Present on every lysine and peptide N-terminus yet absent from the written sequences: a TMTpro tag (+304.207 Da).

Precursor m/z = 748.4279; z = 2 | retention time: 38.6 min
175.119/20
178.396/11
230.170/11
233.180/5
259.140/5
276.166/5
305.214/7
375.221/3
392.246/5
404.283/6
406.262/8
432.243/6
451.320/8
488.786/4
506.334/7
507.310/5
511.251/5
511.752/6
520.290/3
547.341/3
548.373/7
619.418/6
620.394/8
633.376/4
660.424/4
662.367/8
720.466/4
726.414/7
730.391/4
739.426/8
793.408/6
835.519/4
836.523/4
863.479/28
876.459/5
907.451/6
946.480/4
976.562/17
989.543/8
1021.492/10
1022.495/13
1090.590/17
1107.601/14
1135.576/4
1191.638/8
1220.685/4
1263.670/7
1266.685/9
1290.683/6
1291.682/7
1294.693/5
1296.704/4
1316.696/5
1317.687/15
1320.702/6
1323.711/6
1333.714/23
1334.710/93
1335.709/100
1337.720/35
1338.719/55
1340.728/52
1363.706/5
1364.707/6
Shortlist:
#1 TTLENLMITR, 99%
Chemical formula: C58[13C]7H115N15[15N]2O20S; Explained intensity: 22%; Bonds covered: 8 of 9; Source protein: Cu(2+) suppressing and bleomycin sensitive protein 1 (CUB1, Q08977); Position in protein: 357-366; Organism: Saccharomyces cerevisiae; Neutral mass: 1494.841 Da; Residues the ladder does not order: E4-N5
Marked peaks:
ion	m/z
y1	175.119
y2-NH3	259.140
y2	276.166
cleaved tag	305.214
b1	406.262
b2	507.310
y4	520.290
b3	620.394
y5	633.376
y6-NH3	730.391
precursor-H2O++	739.426
b5	863.479
y7	876.459
b6	976.562
y8	989.543
y9	1090.590
b7	1107.601
b8	1220.685

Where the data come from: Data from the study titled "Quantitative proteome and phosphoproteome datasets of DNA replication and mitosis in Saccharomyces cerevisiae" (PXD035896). Sample from Saccharomyces cerevisiae. Digestion of the proteins employed trypsin. Peptides were fragmented with HCD.